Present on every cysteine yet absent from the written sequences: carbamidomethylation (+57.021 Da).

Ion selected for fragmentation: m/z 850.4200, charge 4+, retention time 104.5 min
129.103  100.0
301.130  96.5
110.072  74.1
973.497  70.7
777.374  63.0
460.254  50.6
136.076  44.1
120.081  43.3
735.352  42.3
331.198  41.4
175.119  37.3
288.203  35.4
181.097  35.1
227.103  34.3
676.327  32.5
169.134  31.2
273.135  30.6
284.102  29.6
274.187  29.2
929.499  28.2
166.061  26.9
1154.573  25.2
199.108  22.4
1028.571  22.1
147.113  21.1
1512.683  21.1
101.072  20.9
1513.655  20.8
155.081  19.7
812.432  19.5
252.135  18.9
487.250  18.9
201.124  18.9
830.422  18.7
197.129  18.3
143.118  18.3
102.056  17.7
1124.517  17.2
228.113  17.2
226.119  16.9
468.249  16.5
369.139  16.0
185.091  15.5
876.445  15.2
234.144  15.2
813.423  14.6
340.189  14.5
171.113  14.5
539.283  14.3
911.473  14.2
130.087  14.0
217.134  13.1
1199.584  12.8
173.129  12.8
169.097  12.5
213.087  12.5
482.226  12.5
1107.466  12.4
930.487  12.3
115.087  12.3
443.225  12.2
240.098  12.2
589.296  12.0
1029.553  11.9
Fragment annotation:
175.119,y1
460.254,y4
589.296,y5
676.327,y6
777.374,y7
876.445,y8
973.497,y9
487.250,y9++
830.422,b8
929.499,b9
1028.571,b10
443.225,y4-NH3
340.189,internal PEL
101.072,imm(Q)
102.056,imm(E)
Plausible peptides:
- SSVKTPETVVPTAPELQ[Deamidated]ASASTDQPVTSEPTSR [30%]
- SSVKTPETVVPTAPELQASASTDQPVTSEPTSR via the M+1 peak [30%]
- SSVKTPETVVPTAPELQASASTDQ[Deamidated]PVTSEPTSR [25%]
Protein match: Mediator of DNA damage checkpoint protein 1 (MDC1, Q14676)

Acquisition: This sample is of Homo sapiens origin. Experimental condition: material: peripheral blood mononuclear cells; treatment: inflammatory stimulation; extract: nuclear proteins; method: Q Exactive LC-MS/MS. Digest: trypsin. Fragmentation used: HCD.